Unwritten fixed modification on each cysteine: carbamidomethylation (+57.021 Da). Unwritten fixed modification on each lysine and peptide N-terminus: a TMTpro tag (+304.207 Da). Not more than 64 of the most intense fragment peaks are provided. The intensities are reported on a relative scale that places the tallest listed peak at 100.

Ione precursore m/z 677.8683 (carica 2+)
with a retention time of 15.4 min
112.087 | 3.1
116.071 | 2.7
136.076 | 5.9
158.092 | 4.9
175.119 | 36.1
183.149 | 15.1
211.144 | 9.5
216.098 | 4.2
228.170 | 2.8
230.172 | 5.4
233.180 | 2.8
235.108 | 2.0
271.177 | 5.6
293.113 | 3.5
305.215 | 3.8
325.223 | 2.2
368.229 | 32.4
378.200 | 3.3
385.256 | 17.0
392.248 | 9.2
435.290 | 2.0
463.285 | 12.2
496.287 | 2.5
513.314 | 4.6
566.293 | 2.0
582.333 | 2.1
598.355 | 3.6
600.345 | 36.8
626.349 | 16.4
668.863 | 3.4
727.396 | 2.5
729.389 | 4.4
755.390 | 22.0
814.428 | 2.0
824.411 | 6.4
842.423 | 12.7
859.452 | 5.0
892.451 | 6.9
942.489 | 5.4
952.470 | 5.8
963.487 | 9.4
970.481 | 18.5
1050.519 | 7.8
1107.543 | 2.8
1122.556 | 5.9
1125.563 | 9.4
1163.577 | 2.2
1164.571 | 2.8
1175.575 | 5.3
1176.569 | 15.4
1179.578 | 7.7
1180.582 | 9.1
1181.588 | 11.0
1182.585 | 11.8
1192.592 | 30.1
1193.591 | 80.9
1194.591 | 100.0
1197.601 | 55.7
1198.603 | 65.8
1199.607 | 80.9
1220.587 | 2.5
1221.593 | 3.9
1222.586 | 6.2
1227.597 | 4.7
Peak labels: [(175.119, "y1"), (385.256, "y3"), (513.314, "y4"), (600.345, "y5"), (729.389, "y6"), (892.451, "y7"), (963.487, "y8"), (392.248, "b1"), (463.285, "b2"), (626.349, "b3"), (755.390, "b4"), (842.423, "b5"), (970.481, "b6"), (158.092, "y1-17"), (271.177, "y2-17"), (368.229, "y3-17"), (496.287, "y4-17"), (582.333, "y5-18"), (824.411, "b5-18"), (952.470, "b6-18"), (435.290, "a2"), (598.355, "a3"), (727.396, "a4"), (814.428, "a5"), (942.489, "a6"), (668.863, "prec-18^2"), (112.087, "immonium R-17"), (136.076, "immonium Y"), (305.215, "tag ion")]
Leading candidate: SAYESQPIR (confident)
Formula: C53[13C]7H96N14[15N]2O19; Theoretical neutral mass: 1353.7213 Da; Share of listed intensity explained: 34%; Bond coverage: 7 of 8; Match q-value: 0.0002; Protein: Small ribosomal subunit protein mS39 (PTCD3, Q96EY7); Precursor neutral mass: 1353.722 Da

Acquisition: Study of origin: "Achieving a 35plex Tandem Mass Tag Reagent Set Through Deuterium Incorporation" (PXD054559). Origin (species): Homo sapiens. Protease: trypsin. Tandem mass spectra were obtained by HCD.